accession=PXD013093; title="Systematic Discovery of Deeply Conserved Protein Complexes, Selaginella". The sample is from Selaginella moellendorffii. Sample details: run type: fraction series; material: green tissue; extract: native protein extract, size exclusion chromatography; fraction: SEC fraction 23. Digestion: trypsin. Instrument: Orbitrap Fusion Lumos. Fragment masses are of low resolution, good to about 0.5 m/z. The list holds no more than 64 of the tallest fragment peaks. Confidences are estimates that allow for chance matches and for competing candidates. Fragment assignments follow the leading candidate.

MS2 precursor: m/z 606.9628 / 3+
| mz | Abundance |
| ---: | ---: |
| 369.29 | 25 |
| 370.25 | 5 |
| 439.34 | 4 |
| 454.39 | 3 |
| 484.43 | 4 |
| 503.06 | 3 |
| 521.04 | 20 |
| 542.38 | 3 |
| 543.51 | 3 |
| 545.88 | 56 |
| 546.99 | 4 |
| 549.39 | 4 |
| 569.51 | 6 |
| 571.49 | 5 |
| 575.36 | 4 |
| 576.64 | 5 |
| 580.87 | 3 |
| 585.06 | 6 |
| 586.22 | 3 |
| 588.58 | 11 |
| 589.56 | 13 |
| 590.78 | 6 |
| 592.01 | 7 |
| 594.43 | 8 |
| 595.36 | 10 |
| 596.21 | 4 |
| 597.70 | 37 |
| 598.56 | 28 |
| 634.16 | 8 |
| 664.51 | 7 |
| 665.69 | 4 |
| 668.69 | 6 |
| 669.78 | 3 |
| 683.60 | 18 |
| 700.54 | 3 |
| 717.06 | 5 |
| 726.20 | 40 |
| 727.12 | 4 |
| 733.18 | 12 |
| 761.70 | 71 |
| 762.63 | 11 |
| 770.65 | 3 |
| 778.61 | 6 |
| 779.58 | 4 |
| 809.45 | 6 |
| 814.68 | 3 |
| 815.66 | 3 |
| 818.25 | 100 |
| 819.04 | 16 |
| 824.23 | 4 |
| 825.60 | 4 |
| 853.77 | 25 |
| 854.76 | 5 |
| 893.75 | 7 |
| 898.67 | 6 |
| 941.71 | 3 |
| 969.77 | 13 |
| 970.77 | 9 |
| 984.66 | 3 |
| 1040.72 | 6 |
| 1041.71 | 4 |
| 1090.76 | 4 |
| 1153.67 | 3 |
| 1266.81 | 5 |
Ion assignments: 369.29 -> y3 +PPR | 683.60 -> y12++ | 733.18 -> y13++ +V | 761.70 -> y14++ +G | 818.25 -> y15++ +L | 545.88 -> y15+++ | 853.77 -> y16++ +A | 454.39 -> b5 | 726.20 -> b14++ | 370.25 -> y3 iso1
Candidates: {"IALGVNNHGQDTDDPPR": "99%"}
Error: +0.5 ppm
Bond coverage: 6 of 16
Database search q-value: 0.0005